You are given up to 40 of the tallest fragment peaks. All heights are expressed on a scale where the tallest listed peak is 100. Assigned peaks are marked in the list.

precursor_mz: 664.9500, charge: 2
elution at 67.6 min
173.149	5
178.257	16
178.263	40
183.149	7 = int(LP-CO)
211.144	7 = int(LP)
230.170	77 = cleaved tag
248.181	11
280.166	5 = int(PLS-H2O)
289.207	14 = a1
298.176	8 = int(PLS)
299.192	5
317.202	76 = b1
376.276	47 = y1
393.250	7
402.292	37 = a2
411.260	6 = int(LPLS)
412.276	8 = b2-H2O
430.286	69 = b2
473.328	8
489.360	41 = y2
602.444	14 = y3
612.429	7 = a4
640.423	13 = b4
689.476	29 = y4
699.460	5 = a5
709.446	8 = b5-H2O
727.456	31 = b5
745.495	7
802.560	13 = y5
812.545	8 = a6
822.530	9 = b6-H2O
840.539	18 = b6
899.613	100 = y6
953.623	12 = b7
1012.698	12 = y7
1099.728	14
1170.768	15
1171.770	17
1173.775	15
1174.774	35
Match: [+229.1629]-SLPLSILK[+229.1629] (99%)
PTMs: a TMT 6/10/11-plex tag on the N-terminus and a TMT 6/10/11-plex tag on K8; Elemental formula: C57[13C]8H115N11[15N]2O15; Calculated monoisotopic mass: 1327.8845 Da; Precursor error: +0.7 ppm; Cleavages seen: 7 of 7; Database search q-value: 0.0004

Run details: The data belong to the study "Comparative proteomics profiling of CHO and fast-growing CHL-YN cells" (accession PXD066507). Sample origin: Cricetulus griseus. The peptides come from proteins digested with trypsin. Setup: Orbitrap Fusion Lumos, HCD.